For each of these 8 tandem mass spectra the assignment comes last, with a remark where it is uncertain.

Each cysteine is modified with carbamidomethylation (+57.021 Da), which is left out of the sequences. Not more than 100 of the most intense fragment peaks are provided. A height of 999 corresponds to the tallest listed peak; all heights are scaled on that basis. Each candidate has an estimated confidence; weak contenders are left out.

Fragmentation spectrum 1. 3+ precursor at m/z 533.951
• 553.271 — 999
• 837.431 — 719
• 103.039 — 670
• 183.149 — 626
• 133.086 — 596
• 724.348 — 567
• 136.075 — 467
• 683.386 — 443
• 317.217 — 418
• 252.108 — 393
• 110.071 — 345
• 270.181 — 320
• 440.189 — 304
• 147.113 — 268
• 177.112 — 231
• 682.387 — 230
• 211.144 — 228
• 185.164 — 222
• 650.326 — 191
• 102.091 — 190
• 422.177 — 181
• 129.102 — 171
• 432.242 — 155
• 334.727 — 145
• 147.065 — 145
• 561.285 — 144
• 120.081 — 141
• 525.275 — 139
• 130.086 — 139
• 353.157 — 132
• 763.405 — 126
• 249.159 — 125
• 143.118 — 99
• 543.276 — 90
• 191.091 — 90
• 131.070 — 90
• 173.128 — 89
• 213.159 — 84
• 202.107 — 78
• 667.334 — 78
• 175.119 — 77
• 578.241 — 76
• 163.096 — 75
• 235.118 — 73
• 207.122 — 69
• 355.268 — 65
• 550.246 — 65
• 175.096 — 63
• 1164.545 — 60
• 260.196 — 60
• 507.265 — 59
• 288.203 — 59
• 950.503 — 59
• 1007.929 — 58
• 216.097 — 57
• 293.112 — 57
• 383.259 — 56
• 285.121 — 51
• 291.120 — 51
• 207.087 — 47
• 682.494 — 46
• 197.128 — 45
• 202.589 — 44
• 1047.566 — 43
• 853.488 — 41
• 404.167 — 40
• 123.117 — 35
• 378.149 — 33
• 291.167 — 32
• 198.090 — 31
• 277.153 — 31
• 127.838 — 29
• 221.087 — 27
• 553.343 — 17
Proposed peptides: not identified

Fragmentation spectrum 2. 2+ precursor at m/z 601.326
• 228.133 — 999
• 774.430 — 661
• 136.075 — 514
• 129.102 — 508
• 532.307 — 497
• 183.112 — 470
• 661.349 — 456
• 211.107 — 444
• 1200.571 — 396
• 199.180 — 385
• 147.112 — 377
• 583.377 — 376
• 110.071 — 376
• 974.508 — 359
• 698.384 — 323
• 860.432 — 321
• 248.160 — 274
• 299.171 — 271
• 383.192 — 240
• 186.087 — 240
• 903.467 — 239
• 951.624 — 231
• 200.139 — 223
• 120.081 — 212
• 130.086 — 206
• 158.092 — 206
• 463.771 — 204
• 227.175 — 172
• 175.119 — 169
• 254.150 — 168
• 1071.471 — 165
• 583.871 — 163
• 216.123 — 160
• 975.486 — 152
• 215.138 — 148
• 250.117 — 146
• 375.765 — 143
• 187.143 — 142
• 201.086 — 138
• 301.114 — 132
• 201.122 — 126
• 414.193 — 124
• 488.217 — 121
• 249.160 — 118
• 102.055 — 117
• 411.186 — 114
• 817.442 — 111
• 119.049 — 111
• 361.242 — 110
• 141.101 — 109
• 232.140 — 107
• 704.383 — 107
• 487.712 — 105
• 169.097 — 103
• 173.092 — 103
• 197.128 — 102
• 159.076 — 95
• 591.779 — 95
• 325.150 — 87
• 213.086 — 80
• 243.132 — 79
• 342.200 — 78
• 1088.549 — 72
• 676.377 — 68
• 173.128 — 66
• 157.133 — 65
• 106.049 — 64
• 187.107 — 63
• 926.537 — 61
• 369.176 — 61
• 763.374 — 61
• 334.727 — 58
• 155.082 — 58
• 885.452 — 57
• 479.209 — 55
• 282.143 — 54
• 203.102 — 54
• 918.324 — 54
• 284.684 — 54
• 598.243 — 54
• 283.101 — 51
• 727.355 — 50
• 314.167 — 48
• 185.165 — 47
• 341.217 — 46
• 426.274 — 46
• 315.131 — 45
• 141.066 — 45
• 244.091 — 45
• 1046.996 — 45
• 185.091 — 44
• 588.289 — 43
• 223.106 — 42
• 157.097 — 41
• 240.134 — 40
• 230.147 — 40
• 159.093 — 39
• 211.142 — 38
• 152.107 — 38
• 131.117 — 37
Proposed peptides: no reliable match

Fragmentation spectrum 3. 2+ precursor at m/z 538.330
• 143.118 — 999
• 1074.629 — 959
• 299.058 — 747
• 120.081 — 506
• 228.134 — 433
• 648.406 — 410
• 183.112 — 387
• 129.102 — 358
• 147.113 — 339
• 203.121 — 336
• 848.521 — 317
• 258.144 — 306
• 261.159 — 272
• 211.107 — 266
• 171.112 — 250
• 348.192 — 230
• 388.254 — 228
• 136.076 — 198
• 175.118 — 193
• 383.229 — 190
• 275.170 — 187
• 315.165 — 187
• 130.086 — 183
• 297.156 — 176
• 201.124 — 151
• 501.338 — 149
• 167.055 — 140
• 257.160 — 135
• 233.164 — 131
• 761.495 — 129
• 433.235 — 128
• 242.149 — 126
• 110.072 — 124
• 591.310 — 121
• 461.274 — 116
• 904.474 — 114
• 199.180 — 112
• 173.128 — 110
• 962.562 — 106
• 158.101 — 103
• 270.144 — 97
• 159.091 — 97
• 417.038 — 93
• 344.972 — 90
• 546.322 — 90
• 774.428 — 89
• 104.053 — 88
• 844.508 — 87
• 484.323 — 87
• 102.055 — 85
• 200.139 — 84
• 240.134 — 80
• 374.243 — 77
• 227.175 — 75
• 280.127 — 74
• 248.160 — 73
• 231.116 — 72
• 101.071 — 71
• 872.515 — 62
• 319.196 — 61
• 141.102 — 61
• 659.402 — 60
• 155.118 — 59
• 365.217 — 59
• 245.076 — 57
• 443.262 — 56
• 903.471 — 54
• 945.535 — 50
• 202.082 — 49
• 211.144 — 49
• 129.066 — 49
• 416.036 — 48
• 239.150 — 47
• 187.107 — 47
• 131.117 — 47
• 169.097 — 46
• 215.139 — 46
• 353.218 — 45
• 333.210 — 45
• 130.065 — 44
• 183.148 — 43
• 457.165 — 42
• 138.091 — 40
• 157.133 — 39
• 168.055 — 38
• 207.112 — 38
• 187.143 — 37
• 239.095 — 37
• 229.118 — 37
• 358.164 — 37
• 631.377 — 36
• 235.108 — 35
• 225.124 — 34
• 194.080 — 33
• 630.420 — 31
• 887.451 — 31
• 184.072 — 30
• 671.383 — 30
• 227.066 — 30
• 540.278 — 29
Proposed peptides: unassigned

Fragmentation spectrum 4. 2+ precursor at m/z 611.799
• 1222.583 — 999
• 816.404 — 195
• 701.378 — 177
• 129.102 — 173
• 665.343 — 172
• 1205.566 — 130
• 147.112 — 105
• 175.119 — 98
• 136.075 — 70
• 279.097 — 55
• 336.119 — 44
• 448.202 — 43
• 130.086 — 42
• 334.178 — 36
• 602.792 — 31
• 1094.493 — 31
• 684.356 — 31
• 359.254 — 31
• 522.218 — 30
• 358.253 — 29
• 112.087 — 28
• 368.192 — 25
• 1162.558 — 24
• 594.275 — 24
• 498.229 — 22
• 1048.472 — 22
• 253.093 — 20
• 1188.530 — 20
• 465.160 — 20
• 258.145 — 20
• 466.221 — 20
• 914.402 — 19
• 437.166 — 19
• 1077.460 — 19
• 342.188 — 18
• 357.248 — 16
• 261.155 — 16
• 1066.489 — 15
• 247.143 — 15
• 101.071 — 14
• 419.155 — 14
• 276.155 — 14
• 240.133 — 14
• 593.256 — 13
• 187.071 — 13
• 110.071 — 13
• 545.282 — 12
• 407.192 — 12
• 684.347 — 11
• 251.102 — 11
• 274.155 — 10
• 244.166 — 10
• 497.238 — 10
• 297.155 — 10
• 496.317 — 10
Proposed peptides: {"KYDDQQNRR": "90%"}
Mods: none
Molecular formula: C49H79N19O18
Share of listed intensity explained: 58%
Order not shown by the fragments: Q5-R8
Interpreted peaks:
* 101.071 = imm Q
* 112.087 = imm R-NH3
* 136.075 = imm Y
* 175.119 = y1
* 274.155 = b2-H2O
* 407.192 = b3
* 466.221 = y7++
* 522.218 = b4
* 602.792 = precursor-H2O++
* 684.356 = y5-NH3
* 701.378 = y5
* 816.404 = y6
* 914.402 = y7-NH3
* 1048.472 = b8
* 1077.460 = y8-NH3
* 1094.493 = y8
* 1222.583 = precursor

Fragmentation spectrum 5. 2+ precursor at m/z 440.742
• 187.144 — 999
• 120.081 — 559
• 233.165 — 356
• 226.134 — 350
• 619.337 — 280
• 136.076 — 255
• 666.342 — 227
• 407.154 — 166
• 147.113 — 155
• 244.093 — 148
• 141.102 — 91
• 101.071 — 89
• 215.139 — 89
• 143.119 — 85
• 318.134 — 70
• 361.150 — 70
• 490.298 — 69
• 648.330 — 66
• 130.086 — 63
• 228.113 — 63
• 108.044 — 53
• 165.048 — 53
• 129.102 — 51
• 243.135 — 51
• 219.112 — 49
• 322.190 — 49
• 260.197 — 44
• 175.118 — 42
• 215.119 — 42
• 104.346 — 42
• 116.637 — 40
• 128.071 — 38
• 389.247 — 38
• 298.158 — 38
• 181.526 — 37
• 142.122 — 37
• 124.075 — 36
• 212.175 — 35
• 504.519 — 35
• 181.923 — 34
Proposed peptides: no peptide assigned

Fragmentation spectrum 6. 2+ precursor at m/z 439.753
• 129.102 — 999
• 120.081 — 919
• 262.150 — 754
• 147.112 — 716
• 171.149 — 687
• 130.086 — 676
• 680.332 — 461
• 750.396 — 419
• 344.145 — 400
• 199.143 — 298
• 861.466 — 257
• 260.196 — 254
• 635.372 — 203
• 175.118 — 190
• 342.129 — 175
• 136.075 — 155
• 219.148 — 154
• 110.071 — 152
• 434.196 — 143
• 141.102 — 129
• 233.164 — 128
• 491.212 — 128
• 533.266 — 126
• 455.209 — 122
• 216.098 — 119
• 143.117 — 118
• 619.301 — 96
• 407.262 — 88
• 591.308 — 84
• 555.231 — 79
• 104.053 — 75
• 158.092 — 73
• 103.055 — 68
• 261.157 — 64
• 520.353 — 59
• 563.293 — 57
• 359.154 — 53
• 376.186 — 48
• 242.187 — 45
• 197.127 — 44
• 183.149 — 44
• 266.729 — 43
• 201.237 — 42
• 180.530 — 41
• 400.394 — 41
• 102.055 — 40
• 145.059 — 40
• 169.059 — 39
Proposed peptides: {"KDDLFIK": "90%"}
Mods: none
Molecular formula: C41H67N9O12
Share of listed intensity explained: 53%
Order not shown by the fragments: none
Interpreted peaks:
* 120.081 = imm F
* 129.102 = y1-H2O
* 130.086 = y1-NH3
* 147.112 = y1
* 260.196 = y2
* 342.129 = b3-NH3
* 344.145 = internal DDL
* 359.154 = b3
* 376.186 = internal DLF
* 407.262 = y3
* 455.209 = b4-NH3
* 491.212 = internal DDLF
* 591.308 = a5
* 619.301 = b5
* 635.372 = y5
* 750.396 = y6

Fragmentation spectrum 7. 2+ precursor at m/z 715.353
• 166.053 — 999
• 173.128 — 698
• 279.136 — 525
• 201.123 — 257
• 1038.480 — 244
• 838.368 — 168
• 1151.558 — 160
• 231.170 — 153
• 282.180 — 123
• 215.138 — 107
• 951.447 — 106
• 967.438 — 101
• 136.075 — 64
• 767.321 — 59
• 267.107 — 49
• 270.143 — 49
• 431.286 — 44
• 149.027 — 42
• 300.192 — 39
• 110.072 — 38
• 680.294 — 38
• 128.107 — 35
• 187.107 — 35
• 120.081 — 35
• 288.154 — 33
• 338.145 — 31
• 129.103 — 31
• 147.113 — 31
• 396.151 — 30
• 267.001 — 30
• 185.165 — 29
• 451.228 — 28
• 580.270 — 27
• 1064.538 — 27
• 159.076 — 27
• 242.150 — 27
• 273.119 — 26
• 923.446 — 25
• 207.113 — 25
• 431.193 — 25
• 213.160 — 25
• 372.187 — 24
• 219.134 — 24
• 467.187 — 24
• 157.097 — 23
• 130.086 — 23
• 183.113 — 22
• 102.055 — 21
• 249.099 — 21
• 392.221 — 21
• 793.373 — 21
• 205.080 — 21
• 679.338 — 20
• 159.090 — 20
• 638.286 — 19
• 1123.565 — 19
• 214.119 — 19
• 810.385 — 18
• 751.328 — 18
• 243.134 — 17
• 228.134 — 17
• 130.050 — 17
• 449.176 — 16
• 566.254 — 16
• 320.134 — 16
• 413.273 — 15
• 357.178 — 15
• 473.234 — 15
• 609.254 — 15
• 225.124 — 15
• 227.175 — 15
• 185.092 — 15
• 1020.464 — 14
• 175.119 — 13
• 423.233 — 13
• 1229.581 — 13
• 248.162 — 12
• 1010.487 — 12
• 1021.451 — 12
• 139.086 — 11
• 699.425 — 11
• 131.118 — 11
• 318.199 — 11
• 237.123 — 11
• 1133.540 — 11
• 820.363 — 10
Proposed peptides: unidentified

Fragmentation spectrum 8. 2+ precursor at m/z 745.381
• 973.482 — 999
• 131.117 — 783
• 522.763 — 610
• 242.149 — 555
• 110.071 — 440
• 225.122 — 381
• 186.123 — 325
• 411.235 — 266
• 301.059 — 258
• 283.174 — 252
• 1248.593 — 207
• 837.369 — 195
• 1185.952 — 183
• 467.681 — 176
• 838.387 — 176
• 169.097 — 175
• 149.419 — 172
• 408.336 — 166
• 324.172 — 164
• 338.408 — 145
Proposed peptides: no reliable match

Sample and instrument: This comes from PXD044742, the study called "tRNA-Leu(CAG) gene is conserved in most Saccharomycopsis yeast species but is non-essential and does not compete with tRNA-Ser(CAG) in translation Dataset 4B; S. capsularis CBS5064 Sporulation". The sample comes from Saccharomycopsis capsularis. The study asks whether the conserved tRNA-Leu(CAG) gene of Saccharomycopsis yeasts causes CUG codons to be read as leucine as well as serine, particularly in meiosis and sporulation genes. This dataset holds shotgun proteomics of sporulating Saccharomycopsis capsularis strain CBS 5064 cultures, searched for CUG-site amino acid identity. The digest was prepared with trypsin. MS used: Q Exactive. Peaks come from MaxQuant's processed lists, in which most multiply charged fragments are given as 1+.